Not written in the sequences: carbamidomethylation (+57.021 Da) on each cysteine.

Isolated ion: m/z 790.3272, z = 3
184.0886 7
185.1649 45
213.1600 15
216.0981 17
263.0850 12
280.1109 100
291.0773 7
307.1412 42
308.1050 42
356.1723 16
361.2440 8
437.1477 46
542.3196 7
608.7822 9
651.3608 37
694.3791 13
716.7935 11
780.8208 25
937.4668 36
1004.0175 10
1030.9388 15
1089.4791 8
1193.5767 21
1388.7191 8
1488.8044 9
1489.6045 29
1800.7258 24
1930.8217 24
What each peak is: y2 (307.14), b2 (308.11), b3 (437.15), b13^2 (780.82), a2 (280.11)
Potential peptides:
* CFELQEAGPPDCRCDNLCK	weak, 60%
* none of these	weak, 40%
Measured neutral mass: 2367.960 Da

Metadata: Species sampled: Homo sapiens. Protein digestion was performed with trypsin. The mass spectrometer used for acquisition was Q Exactive. Note that fragments of known charge are reported as if singly charged.